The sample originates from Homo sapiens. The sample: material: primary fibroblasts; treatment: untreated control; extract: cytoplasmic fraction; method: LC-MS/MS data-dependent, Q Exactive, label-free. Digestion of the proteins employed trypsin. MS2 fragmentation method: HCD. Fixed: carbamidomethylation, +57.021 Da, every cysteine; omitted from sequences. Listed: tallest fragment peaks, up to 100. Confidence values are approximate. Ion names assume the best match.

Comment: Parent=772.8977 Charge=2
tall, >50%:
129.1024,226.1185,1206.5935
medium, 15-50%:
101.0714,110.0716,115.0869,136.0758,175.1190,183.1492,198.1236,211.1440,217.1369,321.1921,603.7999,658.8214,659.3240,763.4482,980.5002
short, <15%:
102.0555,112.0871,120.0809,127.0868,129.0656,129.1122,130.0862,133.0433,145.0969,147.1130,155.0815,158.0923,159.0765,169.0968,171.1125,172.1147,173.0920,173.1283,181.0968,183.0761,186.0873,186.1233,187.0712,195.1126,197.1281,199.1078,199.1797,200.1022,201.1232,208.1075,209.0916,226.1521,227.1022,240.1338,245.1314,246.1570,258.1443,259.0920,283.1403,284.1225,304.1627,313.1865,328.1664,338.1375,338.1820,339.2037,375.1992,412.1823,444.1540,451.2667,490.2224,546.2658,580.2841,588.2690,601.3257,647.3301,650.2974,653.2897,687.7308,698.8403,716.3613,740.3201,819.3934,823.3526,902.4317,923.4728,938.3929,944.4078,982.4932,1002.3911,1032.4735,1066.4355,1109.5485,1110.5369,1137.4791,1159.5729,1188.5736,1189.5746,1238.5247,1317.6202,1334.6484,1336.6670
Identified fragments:
175.1190: y1 +R
338.1820: y2 +Y
451.2667: y3 +L
763.4482: y6 +PSK
923.4728: y7 +C
980.5002: y8 +G
1109.5485: y9 +E
1206.5935: y10 +P
603.7999: y10²⁺
1334.6484: y11 +Q
716.3613: y12²⁺ +P
211.1440: b2 +LP
339.2037: b3 +Q
158.0923: y1-NH3
546.2658: y9-H2O²⁺
1188.5736: y10-H2O
1189.5746: y10-NH3
1317.6202: y11-NH3
658.8214: y11-H2O²⁺
659.3240: y11-NH3²⁺
321.1921: b3-H2O
183.1492: a2
284.1225: internal-PEG
313.1865: internal-PSK
412.1823: internal-QPEG
444.1540: internal-PEGC
101.0714: Q immonium
102.0555: E immonium
112.0871: R-NH3 immonium
129.1122: R immonium
133.0433: C(cam) immonium
136.0758: Y immonium
Best hit: LPQPEGCPSKLYR
Estimated confidence: high
Runners-up: -
Error: -0.6 ppm | Intensity explained: 48% | Observed mass: 1543.781 Da